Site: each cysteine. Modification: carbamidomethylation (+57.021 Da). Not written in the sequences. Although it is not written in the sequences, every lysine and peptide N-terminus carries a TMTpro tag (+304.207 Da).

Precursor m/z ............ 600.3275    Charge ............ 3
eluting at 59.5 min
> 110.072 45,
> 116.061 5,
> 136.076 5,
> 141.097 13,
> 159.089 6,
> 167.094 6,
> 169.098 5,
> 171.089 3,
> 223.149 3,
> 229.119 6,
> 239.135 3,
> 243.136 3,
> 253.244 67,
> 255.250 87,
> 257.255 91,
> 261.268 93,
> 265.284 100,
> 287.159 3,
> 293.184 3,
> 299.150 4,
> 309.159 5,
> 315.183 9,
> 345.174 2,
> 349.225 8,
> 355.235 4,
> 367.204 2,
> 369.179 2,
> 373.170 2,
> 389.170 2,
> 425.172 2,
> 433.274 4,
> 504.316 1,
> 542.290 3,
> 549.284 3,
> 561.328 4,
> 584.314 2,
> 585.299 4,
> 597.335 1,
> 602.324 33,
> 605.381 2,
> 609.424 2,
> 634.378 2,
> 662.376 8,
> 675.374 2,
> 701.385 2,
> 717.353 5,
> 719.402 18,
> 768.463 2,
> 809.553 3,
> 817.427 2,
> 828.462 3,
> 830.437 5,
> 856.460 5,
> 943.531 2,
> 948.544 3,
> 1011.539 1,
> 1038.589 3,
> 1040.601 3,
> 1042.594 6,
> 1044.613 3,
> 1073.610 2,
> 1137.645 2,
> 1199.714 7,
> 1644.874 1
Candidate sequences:
1. QAGTGHIIDPATSAR (prob. 99%)
Molecular formula: C70[13C]7H128N22[15N]2O25; Cleavages seen: 9 of 14; Precursor neutral mass: 1797.961 Da; Termini: one end was not made by the enzyme; Order not fixed by the main ion series: P10-R15
Peaks accounted for:
| m/z | ion |
|---|---|
| 110.072 | imm(H) |
| 315.183 | y3-H2O |
| 433.274 | b1 |
| 504.316 | b2 |
| 561.328 | b3 |
| 584.314 | y6-H2O |
| 585.299 | y6-NH3 |
| 602.324 | y6 |
| 662.376 | b4 |
| 701.385 | b5-H2O |
| 717.353 | y7 |
| 719.402 | b5 |
| 828.462 | a6 |
| 830.437 | y8 |
| 856.460 | b6 |
| 943.531 | y9 |

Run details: Sample: Cricetulus griseus. Enzyme used for proteolysis: trypsin. The instrument was timsTOF Pro.